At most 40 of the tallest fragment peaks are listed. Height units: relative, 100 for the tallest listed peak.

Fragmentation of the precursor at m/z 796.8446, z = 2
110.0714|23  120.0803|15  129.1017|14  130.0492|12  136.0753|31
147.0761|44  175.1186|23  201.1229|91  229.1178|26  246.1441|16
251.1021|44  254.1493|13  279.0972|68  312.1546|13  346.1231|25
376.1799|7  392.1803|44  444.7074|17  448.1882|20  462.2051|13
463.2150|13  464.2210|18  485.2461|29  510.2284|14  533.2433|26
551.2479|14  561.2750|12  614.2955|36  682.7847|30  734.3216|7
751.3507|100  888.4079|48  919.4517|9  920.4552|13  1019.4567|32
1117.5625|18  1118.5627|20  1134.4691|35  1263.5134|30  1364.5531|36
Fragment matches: 175.12 y1, 485.25 y3, 614.30 y4, 751.35 y5, 888.41 y6, 444.71 y6^2, 1019.46 y7, 510.23 y7^2, 1134.47 y8, 1263.51 y9, 1364.55 y10, 682.78 y10^2, 229.12 b2, 734.32 y5-NH3, 312.15 b3-H2O, 201.12 a2, 346.12 int. TED, 110.07 immonium H, 120.08 immonium F, 136.08 immonium Y
Hits:
  DITEDMHHEFYR, 99%
Chemical formula: C69H97N19O23S
Precursor mass error: +1.3 ppm
Explained intensity: 60%
Cleavages seen: 9 of 11
Protein match: TRAP1 (MEDL_12079, A0A8S3QNR0)
Protein positions: 326-337
Organism: Mytilus edulis
Precursor neutral mass: 1591.675 Da
Order taken from the database: D1-I2, F10-Y11

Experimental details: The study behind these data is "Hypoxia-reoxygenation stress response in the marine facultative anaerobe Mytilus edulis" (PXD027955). This sample is of Mytilus edulis origin. Experimental condition: material: digestive gland mitochondria; extract: phosphoprotein enrichment; treatment: normoxic control. Protein cleavage by trypsin. Spectrometer: Q Exactive.